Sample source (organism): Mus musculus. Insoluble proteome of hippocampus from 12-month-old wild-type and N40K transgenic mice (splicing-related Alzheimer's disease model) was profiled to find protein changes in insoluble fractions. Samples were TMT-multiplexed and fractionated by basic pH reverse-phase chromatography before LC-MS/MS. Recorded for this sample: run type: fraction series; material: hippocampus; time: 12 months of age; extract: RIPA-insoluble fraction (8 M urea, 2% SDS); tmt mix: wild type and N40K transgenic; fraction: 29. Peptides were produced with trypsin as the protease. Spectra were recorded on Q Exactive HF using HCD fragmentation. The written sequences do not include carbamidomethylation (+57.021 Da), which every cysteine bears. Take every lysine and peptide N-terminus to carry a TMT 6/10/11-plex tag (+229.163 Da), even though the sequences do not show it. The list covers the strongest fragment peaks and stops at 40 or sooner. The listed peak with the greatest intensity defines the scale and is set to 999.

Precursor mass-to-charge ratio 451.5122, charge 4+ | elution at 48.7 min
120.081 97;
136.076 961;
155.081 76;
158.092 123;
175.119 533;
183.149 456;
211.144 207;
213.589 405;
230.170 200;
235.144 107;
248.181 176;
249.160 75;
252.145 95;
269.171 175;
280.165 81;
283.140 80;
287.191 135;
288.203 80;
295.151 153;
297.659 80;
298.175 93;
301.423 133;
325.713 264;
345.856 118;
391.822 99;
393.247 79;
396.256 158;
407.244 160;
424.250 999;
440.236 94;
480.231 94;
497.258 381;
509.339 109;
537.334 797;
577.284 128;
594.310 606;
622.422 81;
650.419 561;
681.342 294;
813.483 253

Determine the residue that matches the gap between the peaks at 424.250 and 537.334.
Peak-to-peak difference 113.084; matches leucine or isoleucine (L/I), residue mass 113.084.

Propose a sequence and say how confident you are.
GHLLYVPLSPGQHR
Match confidence: almost certain, 99%

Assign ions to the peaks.
imm. Y 136.076 | internal PG 155.081 | y1-NH3 158.092 | y1 175.119 | internal PL-CO 183.149 | internal PL 211.144 | intact tag 230.170 | b3++ 269.171 | internal PLS-H2O 280.165 | internal PGQ 283.140 | b1 287.191 | y2-NH3 295.151 | y5++ 297.659 | internal PLS 298.175 | b4++ 325.713 | a2 396.256 | b5++ 407.244 | b2 424.250 | y3 440.236 | y4-NH3 480.231 | y4 497.258 | a3 509.339 | b3 537.334 | y5-NH3 577.284 | y5 594.310 | a4 622.422 | b4 650.419 | y6 681.342 | b5 813.483

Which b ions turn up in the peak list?
b1, b2, b3, b4 and b5.